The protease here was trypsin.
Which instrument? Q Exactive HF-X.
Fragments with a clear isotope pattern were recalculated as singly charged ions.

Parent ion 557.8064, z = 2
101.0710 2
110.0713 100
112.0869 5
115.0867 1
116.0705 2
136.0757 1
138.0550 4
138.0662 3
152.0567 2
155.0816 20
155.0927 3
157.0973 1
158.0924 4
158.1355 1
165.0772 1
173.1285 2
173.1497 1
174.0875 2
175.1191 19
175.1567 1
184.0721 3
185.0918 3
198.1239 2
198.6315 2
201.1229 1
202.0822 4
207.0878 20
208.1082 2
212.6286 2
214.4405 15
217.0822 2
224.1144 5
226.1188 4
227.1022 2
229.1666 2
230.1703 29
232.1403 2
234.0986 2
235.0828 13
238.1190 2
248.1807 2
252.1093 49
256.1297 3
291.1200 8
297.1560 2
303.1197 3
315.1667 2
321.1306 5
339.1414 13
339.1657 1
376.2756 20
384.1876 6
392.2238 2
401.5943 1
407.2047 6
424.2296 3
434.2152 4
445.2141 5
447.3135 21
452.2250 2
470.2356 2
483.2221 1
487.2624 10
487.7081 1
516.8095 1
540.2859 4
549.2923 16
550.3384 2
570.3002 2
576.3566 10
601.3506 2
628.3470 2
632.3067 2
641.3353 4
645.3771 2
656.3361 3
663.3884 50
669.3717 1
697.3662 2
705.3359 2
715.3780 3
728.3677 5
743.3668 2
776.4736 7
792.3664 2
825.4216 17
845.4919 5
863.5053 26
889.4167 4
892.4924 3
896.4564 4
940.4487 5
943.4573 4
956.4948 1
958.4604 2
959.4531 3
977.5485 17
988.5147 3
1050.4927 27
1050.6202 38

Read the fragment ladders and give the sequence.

The precursor ion (m/z 557.8064, charge 2+) has a neutral mass of 1113.598 Da.

y series, read from the C-terminus, starting from water plus a proton (19.018):
y1 376.2756: +357.2578 = K(+229.16)
y2 447.3135: +71.0379 = A
y3 576.3566: +129.0431 = E
y4 663.3884: +87.0318 = S
y5 776.4736: +113.0852 = L/I
y6 863.5053: +87.0317 = S
y7 977.5485: +114.0432 = N
The whole peptide (MH+) lies 137.06 above the last y ion, matching H

For the b series, read from the N-terminus and start from a proton (1.007):
b2 252.1093: +251.1020 = a mass that would fit H + N
b3 339.1414: +87.0321 = S
b4 452.2250: +113.0836 = L/I

Spectrum assigned to HNSISEAK[TMT6plex] (calc. 1113.598 Da). The masses do not tell L from I, so that choice is not read from the ladders.

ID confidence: 0.99
Peak annotations:
  376.2756 y(1) +K[TMT6plex]
  447.3135 y(2) +A
  576.3566 y(3) +E
  663.3884 y(4) +S
  776.4736 y(5) +I
  863.5053 y(6) +S
  977.5485 y(7) +N
  252.1093 b(2) +HN
  339.1414 b(3) +S
  452.2250 b(4) +I
  645.3771 y(4)-H2O
  845.4919 y(6)-H2O
  234.0986 b(2)-H2O
  235.0828 b(2)-NH3
  321.1306 b(3)-H2O
  434.2152 b(4)-H2O
  224.1144 a(2)
  424.2296 a(4)
  549.2923 precursor-NH3^2
  173.1285 internal SI-CO
  174.0875 internal NS-CO
  184.0721 internal NS-H2O
  201.1229 internal SI
  202.0822 internal NS
  217.0822 internal SE
  297.1560 internal NSI-H2O
  315.1667 internal NSI
  110.0713 immonium H
  230.1703 intact tag